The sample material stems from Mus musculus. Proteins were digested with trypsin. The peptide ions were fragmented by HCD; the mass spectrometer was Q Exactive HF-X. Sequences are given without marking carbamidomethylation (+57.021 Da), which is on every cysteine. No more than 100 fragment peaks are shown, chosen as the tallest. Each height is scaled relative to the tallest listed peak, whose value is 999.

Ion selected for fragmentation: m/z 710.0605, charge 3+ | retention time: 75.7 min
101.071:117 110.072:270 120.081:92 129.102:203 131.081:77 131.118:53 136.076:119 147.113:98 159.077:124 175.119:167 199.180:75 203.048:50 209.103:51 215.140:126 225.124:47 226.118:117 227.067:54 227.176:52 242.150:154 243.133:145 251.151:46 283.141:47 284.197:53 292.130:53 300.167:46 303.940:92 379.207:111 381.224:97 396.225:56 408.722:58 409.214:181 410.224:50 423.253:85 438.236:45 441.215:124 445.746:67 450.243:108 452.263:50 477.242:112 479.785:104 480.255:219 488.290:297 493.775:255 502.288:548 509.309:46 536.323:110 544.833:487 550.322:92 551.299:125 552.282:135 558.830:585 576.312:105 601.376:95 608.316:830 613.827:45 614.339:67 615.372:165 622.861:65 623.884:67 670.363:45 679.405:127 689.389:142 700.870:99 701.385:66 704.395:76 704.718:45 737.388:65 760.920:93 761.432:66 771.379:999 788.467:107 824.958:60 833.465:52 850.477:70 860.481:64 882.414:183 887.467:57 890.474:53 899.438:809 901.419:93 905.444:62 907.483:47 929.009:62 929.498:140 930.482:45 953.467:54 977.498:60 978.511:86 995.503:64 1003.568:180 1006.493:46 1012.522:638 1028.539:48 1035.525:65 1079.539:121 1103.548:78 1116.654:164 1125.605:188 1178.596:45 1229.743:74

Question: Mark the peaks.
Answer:
m/z 175.119: y1
m/z 379.207: y3
m/z 450.243: y4
m/z 551.299: y5
m/z 608.316: y6
m/z 771.379: y7
m/z 899.438: y8
m/z 1012.522: y9
m/z 1125.605: y10
m/z 824.958: y15++
m/z 860.481: y16++
m/z 929.009: y17++
m/z 159.077: b2
m/z 480.255: b5
m/z 833.465: b8
m/z 445.746: b9++
m/z 1003.568: b10
m/z 502.288: b10++
m/z 1116.654: b11
m/z 558.830: b11++
m/z 1229.743: b12
m/z 615.372: b12++
m/z 679.405: b13++
m/z 882.414: y8-NH3
m/z 441.215: y8-H2O++
m/z 995.503: y9-NH3
m/z 408.722: b8-NH3++
m/z 493.775: b10-NH3++
m/z 550.322: b11-NH3++
m/z 131.081: a2
m/z 452.263: a5
m/z 199.180: int. LI-CO
m/z 209.103: int. HA
m/z 226.118: int. PQ
m/z 227.176: int. LI
m/z 242.150: int. LQ
m/z 251.151: int. LH
m/z 283.141: int. PQG
m/z 284.197: int. GLI
m/z 292.130: int. QY
m/z 396.225: int. PQGL
m/z 509.309: int. PQGLI
m/z 101.071: Imm-Q
m/z 110.072: Imm-H
m/z 120.081: Imm-F
m/z 136.076: Imm-Y

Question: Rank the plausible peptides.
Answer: SALHAKPQGLILQYGTAGFR
Match confidence: near certain
Competing matches: none